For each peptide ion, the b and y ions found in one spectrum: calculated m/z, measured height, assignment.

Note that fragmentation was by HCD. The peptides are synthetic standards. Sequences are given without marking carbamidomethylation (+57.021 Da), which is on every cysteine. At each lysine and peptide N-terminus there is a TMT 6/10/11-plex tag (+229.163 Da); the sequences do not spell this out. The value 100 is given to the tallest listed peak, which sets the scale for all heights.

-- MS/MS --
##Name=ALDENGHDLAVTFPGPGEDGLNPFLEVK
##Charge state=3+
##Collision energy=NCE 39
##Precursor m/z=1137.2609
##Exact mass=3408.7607
Ion m/z, Abundance %, Ion
301.207, 2, b1
376.276, 15, y1
414.291, 2, b2
475.344, 11, y2
483.746, 9, b7++
529.318, 13, b3
541.259, 100, b8++
597.801, 34, b9++
604.387, 10, y3
633.320, 29, b10++
658.361, 4, b4
682.854, 3, b11++
717.471, 6, y4
772.404, 5, b5
829.425, 11, b6
864.539, 2, y5
899.483, 2, y15++
961.592, 18, y6
966.484, 3, b7
1075.635, 4, y7
1081.511, 9, b8
1194.595, 4, b9
1245.740, 4, y9
1265.632, 5, b10
1360.767, 1, y10
1364.701, 2, b11

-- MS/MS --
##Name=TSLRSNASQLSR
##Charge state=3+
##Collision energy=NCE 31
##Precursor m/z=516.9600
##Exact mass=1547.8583
Ion m/z, Abundance %, Ion
175.119, 87, y1
252.150, 1, y4++
262.151, 15, y2
295.666, 2, y5++
331.218, 6, b1
344.221, 48, b4++
375.235, 19, y3
387.737, 9, b5++
418.250, 23, b2
431.723, 3, y8++
444.759, 13, b6++
480.277, 13, b7++
503.294, 42, y4
523.793, 19, b8++
531.334, 23, b3
566.315, 5, y10++
587.823, 97, b9++
590.326, 49, y5
609.831, 17, y11++
644.365, 76, b10++
661.363, 32, y6
687.881, 100, b11++
775.406, 15, y7
862.438, 32, y8
1174.638, 3, b9

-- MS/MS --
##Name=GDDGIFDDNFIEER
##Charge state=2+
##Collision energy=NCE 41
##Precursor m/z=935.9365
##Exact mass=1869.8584
Ion m/z, Abundance %, Ion
175.119, 86, y1
287.192, 13, b1
304.162, 62, y2
402.219, 46, b2
433.204, 13, y3
517.246, 100, b3
546.288, 10, y4
574.267, 54, b4
687.351, 61, b5
693.357, 10, y5
807.400, 64, y6
834.419, 13, b6
922.427, 31, y7
949.446, 19, b7
1037.453, 4, y8
1064.473, 28, b8
1178.516, 20, b9
1184.522, 4, y9
1297.606, 6, y10
1325.585, 4, b10
1354.627, 17, y11
1469.654, 4, y12

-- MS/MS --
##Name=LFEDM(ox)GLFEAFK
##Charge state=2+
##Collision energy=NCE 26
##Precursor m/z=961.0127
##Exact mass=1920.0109
Ion m/z, Abundance %, Ion
343.254, 50, b1
376.276, 50, y1
594.381, 50, y3
734.392, 100, b4

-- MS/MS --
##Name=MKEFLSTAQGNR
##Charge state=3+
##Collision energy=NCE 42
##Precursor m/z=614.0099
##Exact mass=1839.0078
Ion m/z, Abundance %, Ion
175.119, 72, y1
273.143, 3, y5++
289.162, 6, y2
346.183, 15, y3
359.738, 20, b2++
361.211, 22, b1
424.259, 100, b3++
474.242, 13, y4
497.793, 78, b4++
545.279, 26, y5
554.335, 41, b5++
597.852, 48, b6++
646.327, 21, y6
648.375, 28, b7++
683.894, 13, b8++
733.359, 48, y7
740.409, 11, y11++
747.923, 10, b9++
776.434, 3, b10++
833.455, 16, b11++
846.443, 25, y8
993.511, 18, y9
1107.664, 3, b5
1122.554, 15, y10

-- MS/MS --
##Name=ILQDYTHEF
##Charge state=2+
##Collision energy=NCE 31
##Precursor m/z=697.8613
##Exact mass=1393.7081
Ion m/z, Abundance %, Ion
166.086, 2, y1
295.129, 1, y2
343.254, 9, b1
432.188, 23, y3
456.338, 8, b2
533.235, 5, y4
550.801, 33, b7++
584.397, 9, b3
615.322, 52, b8++
696.299, 5, y5
699.424, 61, b4
811.326, 1, y6
862.487, 39, b5
963.535, 100, b6
1052.468, 4, y8
1100.594, 4, b7

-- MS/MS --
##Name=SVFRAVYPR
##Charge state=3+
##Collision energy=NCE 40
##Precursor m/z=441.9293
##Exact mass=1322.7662
Ion m/z, Abundance %, Ion
175.119, 100, y1
272.172, 36, y2
317.202, 48, b1
360.224, 43, b4++
381.224, 4, y6++
395.742, 18, b5++
416.271, 66, b2
435.235, 31, y3
445.276, 24, b6++
454.759, 7, y7++
504.293, 6, y8++
526.808, 11, b7++
534.303, 31, y4
563.339, 22, b3
575.335, 6, b8++
605.341, 53, y5

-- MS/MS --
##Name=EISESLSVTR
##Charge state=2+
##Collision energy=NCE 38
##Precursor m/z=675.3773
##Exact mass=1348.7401
Ion m/z, Abundance %, Ion
175.119, 100, y1
276.167, 13, y2
359.213, 98, b1
375.235, 7, y3
462.267, 9, y4
472.297, 29, b2
559.329, 13, b3
575.351, 5, y5
662.383, 30, y6
688.371, 32, b4
775.404, 36, b5
791.426, 6, y7
878.458, 23, y8
888.488, 15, b6
975.520, 25, b7
991.542, 26, y9
1074.588, 3, b8
1175.636, 7, b9